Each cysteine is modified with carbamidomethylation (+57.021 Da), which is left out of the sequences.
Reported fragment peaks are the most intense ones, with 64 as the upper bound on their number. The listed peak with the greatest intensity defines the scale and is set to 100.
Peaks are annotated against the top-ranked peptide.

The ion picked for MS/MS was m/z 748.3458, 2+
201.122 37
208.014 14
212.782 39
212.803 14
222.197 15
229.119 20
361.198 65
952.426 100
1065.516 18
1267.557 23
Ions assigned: 361.198 [y2 +WR], 952.426 [y8], 1065.516 [y9 +L], 1267.557 [y11 +DS], 229.119 [b2 +VE], 201.122 [a2]
First choice: VEDSLGFTNGDWR
Probability correct: 0.90
Runners-up: -
Formula: C65H94N18O23; Precursor error: +2.1 ppm; Share of listed intensity explained: 76%; Backbone bonds with an ion: 4 of 12; Observed mass: 1494.677 Da; Stretches of unproven order: V1-E2, D3-S4, G6-D11, W12-R13

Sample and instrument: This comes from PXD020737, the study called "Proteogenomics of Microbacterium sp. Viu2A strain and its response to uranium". The sample was prepared from Microbacterium sp. Recorded for this sample: strain: Viu2A. The protease here was trypsin. Recorded on Q Exactive HF.